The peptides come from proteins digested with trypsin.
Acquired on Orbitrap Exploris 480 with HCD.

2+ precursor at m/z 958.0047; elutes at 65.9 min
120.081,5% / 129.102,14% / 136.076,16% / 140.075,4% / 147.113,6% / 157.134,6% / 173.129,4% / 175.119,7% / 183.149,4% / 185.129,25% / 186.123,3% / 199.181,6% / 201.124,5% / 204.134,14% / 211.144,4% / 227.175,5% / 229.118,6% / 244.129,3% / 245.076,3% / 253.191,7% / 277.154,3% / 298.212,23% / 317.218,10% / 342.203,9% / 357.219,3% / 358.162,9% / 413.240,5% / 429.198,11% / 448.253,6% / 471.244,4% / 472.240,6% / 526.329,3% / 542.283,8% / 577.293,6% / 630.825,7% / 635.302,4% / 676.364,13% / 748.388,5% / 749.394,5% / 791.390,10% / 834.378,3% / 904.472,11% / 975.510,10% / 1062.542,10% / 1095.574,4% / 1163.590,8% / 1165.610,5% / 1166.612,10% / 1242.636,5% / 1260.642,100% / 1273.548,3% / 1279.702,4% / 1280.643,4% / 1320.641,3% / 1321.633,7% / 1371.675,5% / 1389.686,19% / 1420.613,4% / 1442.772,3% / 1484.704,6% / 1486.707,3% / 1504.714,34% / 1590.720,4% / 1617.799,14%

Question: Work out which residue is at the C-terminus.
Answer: Arginine, symbol R.

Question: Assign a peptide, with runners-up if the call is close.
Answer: LAILDEPTSALDVESSVR (prob. 99%)

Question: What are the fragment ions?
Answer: 157.134 = a2, 175.119 = y1, 185.129 = b2, 199.181 = int. IL-CO, 201.124 = int. LD-CO, 227.175 = int. IL, 229.118 = int. LD, 245.076 = int. DE, 298.212 = b3, 342.203 = int. ILD, 358.162 = int. LDE, 413.240 = int. AILD, 448.253 = y4, 471.244 = int. ILDE, 577.293 = y5, 630.825 = y12++, 676.364 = y6, 791.390 = y7, 904.472 = y8, 975.510 = y9, 1062.542 = y10, 1163.590 = y11, 1242.636 = y12-H2O, 1260.642 = y12, 1371.675 = y13-H2O, 1389.686 = y13, 1486.707 = y14-H2O, 1504.714 = y14, 1617.799 = y15

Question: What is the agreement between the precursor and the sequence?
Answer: The error is +0.1 ppm relative to the theoretical m/z of 958.0046.

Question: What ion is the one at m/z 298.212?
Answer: m/z 298.212, ion b3, the first 3 residues (LAI), charge 1+.